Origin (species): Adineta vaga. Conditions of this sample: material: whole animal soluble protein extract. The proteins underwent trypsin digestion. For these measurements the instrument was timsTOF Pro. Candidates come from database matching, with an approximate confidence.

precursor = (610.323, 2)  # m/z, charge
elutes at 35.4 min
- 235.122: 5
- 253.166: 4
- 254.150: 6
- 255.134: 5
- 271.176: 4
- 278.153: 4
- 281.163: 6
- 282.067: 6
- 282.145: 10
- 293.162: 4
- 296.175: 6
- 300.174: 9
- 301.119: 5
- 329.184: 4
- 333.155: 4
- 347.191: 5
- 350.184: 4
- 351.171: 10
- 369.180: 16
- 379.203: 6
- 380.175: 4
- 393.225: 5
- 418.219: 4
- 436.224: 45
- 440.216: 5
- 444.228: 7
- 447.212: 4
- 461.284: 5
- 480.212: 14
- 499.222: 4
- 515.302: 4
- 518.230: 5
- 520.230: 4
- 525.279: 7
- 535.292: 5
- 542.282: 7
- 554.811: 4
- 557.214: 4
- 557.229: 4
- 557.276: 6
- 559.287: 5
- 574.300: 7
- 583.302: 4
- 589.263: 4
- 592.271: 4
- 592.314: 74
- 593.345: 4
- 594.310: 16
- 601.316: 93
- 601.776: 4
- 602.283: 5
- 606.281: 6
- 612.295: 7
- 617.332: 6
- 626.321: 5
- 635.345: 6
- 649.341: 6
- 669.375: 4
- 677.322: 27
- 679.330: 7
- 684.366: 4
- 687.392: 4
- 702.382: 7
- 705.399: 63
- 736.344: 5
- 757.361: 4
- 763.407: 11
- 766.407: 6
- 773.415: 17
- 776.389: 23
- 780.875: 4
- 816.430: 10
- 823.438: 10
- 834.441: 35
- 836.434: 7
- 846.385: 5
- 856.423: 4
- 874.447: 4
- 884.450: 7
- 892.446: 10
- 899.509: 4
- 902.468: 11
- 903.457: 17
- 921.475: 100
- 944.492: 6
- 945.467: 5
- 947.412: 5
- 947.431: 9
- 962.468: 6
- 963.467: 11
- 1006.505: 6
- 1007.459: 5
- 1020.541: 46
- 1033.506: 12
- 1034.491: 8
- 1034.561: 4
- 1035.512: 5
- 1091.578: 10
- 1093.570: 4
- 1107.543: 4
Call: not identified